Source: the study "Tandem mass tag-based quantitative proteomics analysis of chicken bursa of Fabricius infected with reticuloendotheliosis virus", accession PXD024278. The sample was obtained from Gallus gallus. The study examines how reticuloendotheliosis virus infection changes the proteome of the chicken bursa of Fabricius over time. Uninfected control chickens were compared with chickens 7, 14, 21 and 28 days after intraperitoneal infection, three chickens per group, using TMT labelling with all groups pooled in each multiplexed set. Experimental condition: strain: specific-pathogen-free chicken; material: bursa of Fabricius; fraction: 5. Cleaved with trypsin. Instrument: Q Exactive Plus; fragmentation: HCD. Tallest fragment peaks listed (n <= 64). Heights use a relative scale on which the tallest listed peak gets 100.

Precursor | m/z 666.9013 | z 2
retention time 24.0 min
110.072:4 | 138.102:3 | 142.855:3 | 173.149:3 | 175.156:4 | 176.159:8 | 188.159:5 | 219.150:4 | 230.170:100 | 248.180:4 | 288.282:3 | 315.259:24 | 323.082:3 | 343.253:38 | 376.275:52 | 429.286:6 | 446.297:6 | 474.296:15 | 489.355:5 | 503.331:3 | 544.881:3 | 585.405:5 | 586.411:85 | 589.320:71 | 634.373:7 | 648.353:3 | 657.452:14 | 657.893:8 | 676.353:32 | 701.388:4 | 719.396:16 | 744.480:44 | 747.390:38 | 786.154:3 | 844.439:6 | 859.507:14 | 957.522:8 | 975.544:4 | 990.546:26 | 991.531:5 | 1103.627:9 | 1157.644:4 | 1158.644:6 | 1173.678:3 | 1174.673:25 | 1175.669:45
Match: (tmt)-LMDSAPLK(tmt) [very strong]
Modified residues: a TMT 6/10/11-plex tag on the N-terminus and a TMT 6/10/11-plex tag on K8
Mass error: -0.6 ppm
Explained intensity: 77%
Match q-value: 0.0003
Source protein: CXXC motif containing zinc binding protein (CZIB, R4GKJ0)
Position in protein: 48-55
Organism: Gallus gallus
Order not fixed by the main ion series: none
Peaks accounted for:
230.170 cleaved tag
315.259 a1
343.253 b1
376.275 y1
446.297 a2
474.296 b2
489.355 y2
586.411 y3
589.320 b3
648.353 a4
657.452 y4
657.893 prec-H2O++
676.353 b4
719.396 a5
744.480 y5
747.390 b5
844.439 b6
859.507 y6
957.522 b7
990.546 y7